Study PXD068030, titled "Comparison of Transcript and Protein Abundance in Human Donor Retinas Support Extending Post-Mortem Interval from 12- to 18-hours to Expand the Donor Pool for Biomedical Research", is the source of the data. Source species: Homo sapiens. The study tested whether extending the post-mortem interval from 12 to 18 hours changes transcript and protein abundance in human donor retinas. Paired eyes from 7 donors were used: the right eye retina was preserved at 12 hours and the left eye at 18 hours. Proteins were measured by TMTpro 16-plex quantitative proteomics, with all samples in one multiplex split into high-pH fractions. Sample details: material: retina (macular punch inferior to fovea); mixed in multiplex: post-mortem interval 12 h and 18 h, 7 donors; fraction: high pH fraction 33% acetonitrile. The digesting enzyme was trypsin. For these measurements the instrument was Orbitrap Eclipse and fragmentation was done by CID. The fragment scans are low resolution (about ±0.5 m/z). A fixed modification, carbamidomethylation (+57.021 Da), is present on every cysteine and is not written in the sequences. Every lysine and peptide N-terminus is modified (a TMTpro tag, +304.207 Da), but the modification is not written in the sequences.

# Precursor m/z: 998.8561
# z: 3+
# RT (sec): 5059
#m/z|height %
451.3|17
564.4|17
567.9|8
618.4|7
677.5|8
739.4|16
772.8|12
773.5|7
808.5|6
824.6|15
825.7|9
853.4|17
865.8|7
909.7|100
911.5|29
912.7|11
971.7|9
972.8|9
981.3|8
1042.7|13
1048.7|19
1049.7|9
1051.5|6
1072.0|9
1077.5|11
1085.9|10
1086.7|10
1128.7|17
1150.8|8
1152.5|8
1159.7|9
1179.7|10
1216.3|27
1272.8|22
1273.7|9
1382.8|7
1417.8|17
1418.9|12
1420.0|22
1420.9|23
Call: STMDNPTTTQYASLMHSFILK (0.99)
Modifications: only the fixed ones; Chemical formula: C120[13C]14H214N28[15N]4O40S2; Backbone bonds with an ion: 13 of 20; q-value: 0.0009; Species: Homo sapiens; Stretches of unproven order: S1-D4, P6-T7, T9-Y11, S13-L14
What each peak is: y1 at 451.3, y2 at 564.4, y3 at 677.5, b4 at 739.4, b11^2 at 772.8, b12^2 at 808.5, y4 at 824.6, y4 M+1 at 825.7, b5 at 853.4, y5 at 911.5, y5 M+1 at 912.7, y14^2 at 972.8, b16^2 at 1042.7, y6 at 1048.7, y6 M+1 at 1049.7, b7 at 1051.5, y16^2 at 1072.0, b17^2 at 1085.9, y17^2 at 1128.7, b8 at 1152.5, b18^2 at 1159.7, y7 at 1179.7, b19^2 at 1216.3, b20^2 at 1272.8